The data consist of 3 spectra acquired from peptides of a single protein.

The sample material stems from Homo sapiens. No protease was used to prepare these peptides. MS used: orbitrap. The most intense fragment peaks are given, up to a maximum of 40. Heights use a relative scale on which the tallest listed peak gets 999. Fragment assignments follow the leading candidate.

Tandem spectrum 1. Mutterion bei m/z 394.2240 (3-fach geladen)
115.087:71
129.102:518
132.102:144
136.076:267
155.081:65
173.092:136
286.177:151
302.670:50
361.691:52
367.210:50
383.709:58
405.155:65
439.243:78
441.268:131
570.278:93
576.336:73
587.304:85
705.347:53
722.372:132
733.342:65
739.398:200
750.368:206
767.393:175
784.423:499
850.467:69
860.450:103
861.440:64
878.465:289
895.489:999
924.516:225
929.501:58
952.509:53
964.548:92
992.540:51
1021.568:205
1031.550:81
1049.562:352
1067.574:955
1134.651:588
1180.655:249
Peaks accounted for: 132.102 y1 +L | 286.177 y3 +PG | 441.268 b3 +QRR | 302.670 b4++ +Y | 767.393 b5 +Y | 895.489 b6 +K | 992.540 b7 +P | 1049.562 b8 +G | 587.304 b4-NH3 | 750.368 b5-NH3 | 878.465 b6-NH3 | 439.243 b6-H2O++ | 1031.550 b8-H2O | 739.398 a5 | 964.548 a7 | 1021.568 a8 | 1180.655 prec | 136.076 Y immonium
Peptide call: QRRYYKPGL
Chance of being right: 99%

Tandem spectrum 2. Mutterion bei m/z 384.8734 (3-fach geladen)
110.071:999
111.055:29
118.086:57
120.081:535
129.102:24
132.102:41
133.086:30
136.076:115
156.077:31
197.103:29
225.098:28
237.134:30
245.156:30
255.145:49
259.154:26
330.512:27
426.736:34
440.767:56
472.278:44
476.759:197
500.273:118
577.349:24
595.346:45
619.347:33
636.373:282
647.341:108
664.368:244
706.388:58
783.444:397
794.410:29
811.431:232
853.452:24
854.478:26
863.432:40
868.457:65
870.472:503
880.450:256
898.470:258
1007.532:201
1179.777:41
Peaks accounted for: 118.086 y1 +V | 255.145 y2 +H | 259.154 b4++ | 664.368 b5 +F | 811.431 b6 +F | 898.470 b7 +S | 237.134 y2-H2O | 500.273 b4-NH3 | 647.341 b5-NH3 | 794.410 b6-NH3 | 636.373 a5 | 783.444 a6 | 870.472 a7 | 197.103 int. SH-CO | 225.098 int. SH | 110.071 H immonium | 120.081 F immonium
Peptide call: RRGFFFSHV
Chance of being right: 99%

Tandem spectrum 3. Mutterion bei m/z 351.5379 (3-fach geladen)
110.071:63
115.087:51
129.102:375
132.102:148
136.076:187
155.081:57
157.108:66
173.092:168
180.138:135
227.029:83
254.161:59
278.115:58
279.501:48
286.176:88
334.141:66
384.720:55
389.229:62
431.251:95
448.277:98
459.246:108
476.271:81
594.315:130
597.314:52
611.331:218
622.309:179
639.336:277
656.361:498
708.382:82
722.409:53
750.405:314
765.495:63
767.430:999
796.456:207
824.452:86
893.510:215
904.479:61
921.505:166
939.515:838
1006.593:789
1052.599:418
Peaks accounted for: 132.102 y1 +L | 286.176 y3 +PG | 157.108 b2++ +RR | 476.271 b3 +Y | 639.336 b4 +Y | 767.430 b5 +K | 921.505 b7 +PG | 459.246 b3-NH3 | 622.309 b4-NH3 | 750.405 b5-NH3 | 904.479 b7-NH3 | 448.277 a3 | 893.510 a7 | 1052.599 prec | 611.331 int. RYYK | 136.076 Y immonium
Peptide call: RRYYKPGL
Chance of being right: 99%

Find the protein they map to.
Stearoyl-CoA desaturase (SCD, O00767).

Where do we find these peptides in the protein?
RRGFFFSHV (174-182), QRRYYKPGL (214-222), RRYYKPGL (215-222).

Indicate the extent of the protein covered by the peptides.
5% of the sequence (18 out of 359 residues).